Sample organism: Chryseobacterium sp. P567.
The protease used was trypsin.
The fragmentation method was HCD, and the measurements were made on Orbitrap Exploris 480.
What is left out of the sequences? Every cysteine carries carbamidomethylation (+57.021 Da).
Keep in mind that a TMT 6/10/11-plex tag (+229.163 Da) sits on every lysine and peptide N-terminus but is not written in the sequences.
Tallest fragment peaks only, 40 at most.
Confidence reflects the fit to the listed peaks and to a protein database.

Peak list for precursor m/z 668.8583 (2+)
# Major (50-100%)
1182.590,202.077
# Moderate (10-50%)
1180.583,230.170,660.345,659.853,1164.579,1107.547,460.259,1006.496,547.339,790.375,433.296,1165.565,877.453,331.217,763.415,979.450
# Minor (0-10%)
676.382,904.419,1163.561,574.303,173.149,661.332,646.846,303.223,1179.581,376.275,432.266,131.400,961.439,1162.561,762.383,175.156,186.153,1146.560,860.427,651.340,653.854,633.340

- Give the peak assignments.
  y1 (376.275) | y2 (433.296) | y3 (547.339) | y4 (676.382) | y5 (763.415) | y6 (877.453) | y7 (1006.496) | b1 (331.217) | b2 (460.259) | b3 (574.303) | b4 (661.332) | b5 (790.375) | b6 (904.419) | b7 (961.439) | y6-NH3 (860.427) | a1 (303.223) | a2 (432.266) | a4 (633.340) | a5 (762.383) | parent-H2O^2 (659.853) | parent-NH3^2 (660.345) | tag ion (230.170)

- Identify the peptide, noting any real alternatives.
    TENSENGK (confidence 99%)